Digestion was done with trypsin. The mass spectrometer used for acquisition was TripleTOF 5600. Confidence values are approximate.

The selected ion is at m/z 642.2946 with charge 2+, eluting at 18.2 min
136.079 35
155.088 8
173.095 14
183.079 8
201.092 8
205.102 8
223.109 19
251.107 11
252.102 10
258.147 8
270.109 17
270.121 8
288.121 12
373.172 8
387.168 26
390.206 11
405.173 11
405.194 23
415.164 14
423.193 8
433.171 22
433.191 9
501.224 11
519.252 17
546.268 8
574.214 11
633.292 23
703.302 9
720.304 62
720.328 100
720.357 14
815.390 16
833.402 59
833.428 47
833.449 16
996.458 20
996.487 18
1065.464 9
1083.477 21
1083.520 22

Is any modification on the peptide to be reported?
The answer is no.

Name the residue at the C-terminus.
Lysine (K).

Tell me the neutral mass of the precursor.
Evaluating 2 × (m/z − 1.00728) gives 1282.575 Da.

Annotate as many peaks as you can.
imm. Y at 136.079, a2 at 173.095, b2-H2O at 183.079, b2 at 201.092, int(SY-CO) at 223.109, int(SY) at 251.107, y2-H2O at 258.147, b3-H2O at 270.109, b3 at 288.121, y3-NH3 at 373.172, y3 at 390.206, b4-H2O at 433.171, y4-H2O at 501.224, y4 at 519.252, b5-H2O at 546.268, y5 at 633.292, y6-NH3 at 703.302, y6 at 720.304, y7-H2O at 815.390, y7 at 833.402, y8 at 996.458, y9-H2O at 1065.464, y9 at 1083.477

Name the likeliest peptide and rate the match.
EASYLSNENEK
How sure: near certain

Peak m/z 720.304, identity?
m/z 720.304 is due to y6, that is, the last 6 residues (SNENEK), charge 1+.

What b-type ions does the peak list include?
b2 and b3.

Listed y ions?
y3, y4, y5, y6, y7, y8 and y9.

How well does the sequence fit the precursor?
Referenced to the computed m/z of 642.2911, the error is +5.4 ppm.